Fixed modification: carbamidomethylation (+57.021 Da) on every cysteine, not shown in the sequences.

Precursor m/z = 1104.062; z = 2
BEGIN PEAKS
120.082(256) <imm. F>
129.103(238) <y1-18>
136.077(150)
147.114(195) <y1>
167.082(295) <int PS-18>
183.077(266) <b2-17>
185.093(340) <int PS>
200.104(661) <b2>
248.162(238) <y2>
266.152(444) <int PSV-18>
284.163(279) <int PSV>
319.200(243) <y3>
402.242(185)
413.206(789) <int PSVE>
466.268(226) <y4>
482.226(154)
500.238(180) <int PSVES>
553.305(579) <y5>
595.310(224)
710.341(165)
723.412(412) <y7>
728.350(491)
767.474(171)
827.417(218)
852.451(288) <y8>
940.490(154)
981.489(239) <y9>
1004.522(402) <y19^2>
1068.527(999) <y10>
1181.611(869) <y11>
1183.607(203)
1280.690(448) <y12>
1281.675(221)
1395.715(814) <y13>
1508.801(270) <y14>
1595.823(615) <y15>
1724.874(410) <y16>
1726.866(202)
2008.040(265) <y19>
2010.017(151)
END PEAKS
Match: AQPSVESLDVLSEEGLSFATK
ID confidence: firm, 99%
PTMs: none; Elemental formula: C96H155N23O36; Calculated mass: 2206.1005 Da; Measured neutral mass: 2206.109 Da; Stretches of unproven order: A1-Q2, P3-V5, G15-L16

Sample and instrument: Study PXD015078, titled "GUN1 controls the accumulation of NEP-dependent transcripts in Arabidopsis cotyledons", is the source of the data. Sample: Arabidopsis thaliana. Conditions of this sample: strain: Col-0; genotype: wild type; material: seedlings (cotyledons); treatment: lincomycin; time: 6 days after sowing; extract: soluble protein fraction. The proteins had been digested by trypsin. Note that the instrument was Q Exactive.